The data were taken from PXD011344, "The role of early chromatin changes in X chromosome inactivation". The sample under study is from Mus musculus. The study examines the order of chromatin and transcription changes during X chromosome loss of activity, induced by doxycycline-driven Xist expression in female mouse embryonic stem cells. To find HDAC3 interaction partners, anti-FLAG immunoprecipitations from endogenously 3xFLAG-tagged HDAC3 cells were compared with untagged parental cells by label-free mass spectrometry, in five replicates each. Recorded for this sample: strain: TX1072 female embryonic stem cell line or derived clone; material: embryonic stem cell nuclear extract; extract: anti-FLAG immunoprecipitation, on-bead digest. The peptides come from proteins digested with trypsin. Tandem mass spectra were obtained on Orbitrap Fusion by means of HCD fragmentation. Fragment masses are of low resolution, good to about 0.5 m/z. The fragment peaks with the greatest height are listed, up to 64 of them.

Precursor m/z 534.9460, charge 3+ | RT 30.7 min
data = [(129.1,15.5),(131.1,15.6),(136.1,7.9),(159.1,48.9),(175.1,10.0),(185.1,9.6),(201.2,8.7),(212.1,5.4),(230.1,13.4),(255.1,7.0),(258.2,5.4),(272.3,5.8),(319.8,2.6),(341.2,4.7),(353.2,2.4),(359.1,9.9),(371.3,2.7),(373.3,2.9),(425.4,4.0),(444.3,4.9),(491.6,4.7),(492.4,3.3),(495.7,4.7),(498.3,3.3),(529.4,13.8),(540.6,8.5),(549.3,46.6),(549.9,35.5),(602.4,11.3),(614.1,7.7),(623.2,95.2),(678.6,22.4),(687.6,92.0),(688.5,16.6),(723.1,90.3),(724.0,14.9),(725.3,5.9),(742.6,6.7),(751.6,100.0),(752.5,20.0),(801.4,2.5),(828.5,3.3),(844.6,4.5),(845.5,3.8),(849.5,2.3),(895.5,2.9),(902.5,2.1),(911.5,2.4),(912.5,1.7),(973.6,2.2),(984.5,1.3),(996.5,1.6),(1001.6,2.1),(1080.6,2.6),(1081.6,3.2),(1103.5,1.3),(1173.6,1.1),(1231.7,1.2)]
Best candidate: TGAEFPRLEGTATPR
Conf.: 99%
Precursor error: +0.0 ppm
Explained intensity: 73%
Bonds covered: 11 of 14
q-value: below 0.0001
From protein: Protein MCM10 homolog (Mcm10, Q0VBD2)
Position in protein: 622-636
Neutral mass: 1601.816 Da
Stretches of unproven order: P6-R7, L8-E9, G10-T11
Fragment ions: 131.1: a2, 159.1: b2, 175.1: y1, 212.1: b3-H2O, 230.1: b3, 255.1: y2-NH3, 272.3: y2, 341.2: b4-H2O, 359.1: b4, 371.3: b7-H2O²⁺, 373.3: y3, 444.3: y4, 540.6: y10-H2O²⁺, 549.3: y10²⁺, 602.4: y6, 623.2: y11²⁺, 678.6: y12-H2O²⁺, 687.6: y12²⁺, 723.1: y13²⁺, 751.6: y14²⁺, 844.6: y8, 984.5: b9-NH3, 1001.6: b9, 1080.6: y10-NH3